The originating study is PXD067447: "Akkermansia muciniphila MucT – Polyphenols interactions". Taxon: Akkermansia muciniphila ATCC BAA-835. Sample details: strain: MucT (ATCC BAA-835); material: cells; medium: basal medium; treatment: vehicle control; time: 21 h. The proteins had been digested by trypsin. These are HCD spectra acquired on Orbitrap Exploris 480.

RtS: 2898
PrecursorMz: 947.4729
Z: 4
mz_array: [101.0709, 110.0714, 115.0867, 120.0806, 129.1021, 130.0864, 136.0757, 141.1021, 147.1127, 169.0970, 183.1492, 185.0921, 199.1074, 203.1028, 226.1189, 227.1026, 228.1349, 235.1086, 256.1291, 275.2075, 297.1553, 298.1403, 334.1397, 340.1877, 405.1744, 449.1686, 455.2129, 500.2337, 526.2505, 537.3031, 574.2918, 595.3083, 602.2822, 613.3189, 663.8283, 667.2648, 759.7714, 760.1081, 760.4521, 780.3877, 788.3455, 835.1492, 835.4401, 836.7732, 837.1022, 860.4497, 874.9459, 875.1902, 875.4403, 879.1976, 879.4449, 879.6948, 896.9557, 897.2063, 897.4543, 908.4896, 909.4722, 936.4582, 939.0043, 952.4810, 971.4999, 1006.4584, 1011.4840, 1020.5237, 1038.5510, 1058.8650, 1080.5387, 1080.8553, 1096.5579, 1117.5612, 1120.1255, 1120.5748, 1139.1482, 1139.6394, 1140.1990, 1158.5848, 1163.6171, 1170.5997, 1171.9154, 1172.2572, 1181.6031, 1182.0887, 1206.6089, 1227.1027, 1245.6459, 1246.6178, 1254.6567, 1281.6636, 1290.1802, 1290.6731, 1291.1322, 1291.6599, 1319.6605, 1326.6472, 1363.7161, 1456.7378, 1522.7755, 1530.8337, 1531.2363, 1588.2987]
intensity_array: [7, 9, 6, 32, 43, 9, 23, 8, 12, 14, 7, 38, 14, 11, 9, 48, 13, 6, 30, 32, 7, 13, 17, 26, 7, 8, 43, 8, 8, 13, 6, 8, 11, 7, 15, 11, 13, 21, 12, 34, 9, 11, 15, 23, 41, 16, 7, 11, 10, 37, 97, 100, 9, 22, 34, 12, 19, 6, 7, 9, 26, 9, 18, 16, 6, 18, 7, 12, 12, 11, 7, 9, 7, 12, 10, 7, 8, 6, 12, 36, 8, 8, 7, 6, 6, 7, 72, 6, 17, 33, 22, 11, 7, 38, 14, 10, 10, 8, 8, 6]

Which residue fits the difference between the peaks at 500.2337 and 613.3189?
Peak-to-peak difference 113.0852; matches leucine or isoleucine (L/I), residue mass 113.0841.

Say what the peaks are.
m/z 147.1127: y1+ +K
m/z 275.2075: y2+ +K
m/z 537.3031: y4+ +FD
m/z 780.3877: y7+ +GAD
m/z 908.4896: y8+ +K
m/z 1038.5510: y19++
m/z 1170.5997: y21++ +TY
m/z 1254.6567: y23++ +PA
m/z 836.7732: y23+++
m/z 1290.1802: y24++ +A
m/z 860.4497: y24+++
m/z 1363.7161: y25++ +F
m/z 909.4722: y25+++
m/z 952.4810: y26+++ +E
m/z 1456.7378: y27++ +G
m/z 971.4999: y27+++
m/z 1020.5237: y28+++ +F
m/z 1058.8650: y29+++ +D
m/z 1096.5579: y30+++ +I
m/z 1171.9154: y32+++ +PE
m/z 879.1976: y32++++
m/z 896.9557: y33++++ +A
m/z 203.1028: b2+ +TT
m/z 500.2337: b5+ +APE
m/z 613.3189: b6+ +I
m/z 129.1021: y1-H2O+
m/z 130.0864: y1-NH3+
m/z 1245.6459: y23-H2O++
m/z 1281.6636: y24-NH3++
m/z 185.0921: b2-H2O+
m/z 256.1291: b3-H2O+
m/z 595.3083: b6-H2O+
m/z 298.1403: internal APE
m/z 334.1397: internal FGE
m/z 340.1877: internal PEI
m/z 449.1686: internal DFGE
m/z 455.2129: internal PEID
m/z 602.2822: internal PEIDF
m/z 120.0806: imm F
m/z 136.0757: imm Y
m/z 837.1022: y23+++ 13C
m/z 879.4449: y32++++ 13C
m/z 879.6948: y32++++ 13C2
m/z 897.2063: y33++++ 13C
m/z 897.4543: y33++++ 13C2
m/z 1172.2572: y32+++ 13C
m/z 1290.6731: y24++ 13C

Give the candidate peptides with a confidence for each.
TTAPEIDFGEFAPATYAEWREAAVAALKGADFDKK (confident, 99%)